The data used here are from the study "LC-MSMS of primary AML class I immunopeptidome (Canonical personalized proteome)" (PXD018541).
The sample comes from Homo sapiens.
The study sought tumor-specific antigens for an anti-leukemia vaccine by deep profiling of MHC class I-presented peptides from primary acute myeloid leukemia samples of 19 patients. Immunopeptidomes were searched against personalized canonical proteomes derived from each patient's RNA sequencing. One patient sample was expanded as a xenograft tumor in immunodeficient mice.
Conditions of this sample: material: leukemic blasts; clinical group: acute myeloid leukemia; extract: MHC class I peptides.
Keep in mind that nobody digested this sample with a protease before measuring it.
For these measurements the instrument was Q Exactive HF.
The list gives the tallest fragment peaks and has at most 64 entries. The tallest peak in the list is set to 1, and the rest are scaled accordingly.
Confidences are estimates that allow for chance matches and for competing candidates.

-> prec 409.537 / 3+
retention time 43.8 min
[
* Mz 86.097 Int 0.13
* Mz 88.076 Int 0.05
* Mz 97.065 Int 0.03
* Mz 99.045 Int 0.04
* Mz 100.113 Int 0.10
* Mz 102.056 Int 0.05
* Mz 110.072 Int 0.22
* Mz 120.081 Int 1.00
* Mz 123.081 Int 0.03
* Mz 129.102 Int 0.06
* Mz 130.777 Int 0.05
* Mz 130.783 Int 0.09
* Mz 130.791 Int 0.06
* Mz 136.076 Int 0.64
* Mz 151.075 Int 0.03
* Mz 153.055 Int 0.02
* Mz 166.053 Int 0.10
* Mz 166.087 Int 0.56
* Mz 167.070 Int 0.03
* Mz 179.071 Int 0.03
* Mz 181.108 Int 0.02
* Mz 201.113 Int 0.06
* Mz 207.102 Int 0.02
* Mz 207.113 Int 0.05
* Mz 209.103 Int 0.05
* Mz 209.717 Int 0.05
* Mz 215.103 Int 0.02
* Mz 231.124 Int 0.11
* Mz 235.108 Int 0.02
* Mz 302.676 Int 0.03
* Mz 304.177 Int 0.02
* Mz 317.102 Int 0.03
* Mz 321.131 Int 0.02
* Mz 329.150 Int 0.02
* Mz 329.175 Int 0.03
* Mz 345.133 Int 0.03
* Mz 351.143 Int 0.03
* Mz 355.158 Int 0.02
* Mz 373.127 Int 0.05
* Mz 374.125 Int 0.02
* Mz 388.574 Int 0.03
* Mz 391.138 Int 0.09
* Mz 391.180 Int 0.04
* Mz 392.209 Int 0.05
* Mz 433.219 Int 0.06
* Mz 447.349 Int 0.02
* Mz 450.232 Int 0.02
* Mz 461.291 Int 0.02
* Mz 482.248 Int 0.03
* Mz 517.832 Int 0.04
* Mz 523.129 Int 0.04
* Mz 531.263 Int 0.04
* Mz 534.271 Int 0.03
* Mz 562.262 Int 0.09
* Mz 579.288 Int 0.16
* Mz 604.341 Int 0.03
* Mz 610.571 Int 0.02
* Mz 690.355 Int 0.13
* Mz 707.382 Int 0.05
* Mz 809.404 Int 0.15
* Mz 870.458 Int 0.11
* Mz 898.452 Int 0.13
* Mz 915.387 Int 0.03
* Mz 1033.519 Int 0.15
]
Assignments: 102.06 -> E immonium, 110.07 -> H immonium, 120.08 -> F immonium, 136.08 -> Y immonium, 166.09 -> y1, 181.11 -> HA-28 internal, 207.11 -> AY-28 internal, 209.10 -> HA internal, 235.11 -> AY internal, 304.18 -> b2, 329.15 -> y2, 433.22 -> b3, 531.26 -> b8^2, 562.26 -> b4, 690.36 -> b5, 809.40 -> b6-18, 870.46 -> a7, 898.45 -> b7
Matches: {"RFEEKHAYF": "99%"}
Modified residues: none
Formula: C58H79N15O15
Calculated monoisotopic mass: 1225.5880 Da
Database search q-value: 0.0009
Protein: Crooked neck-like protein 1 (CRNKL1, Q9BZJ0)
Precursor neutral mass: 1225.589 Da
Order not shown by the fragments: R1-F2, H6-A7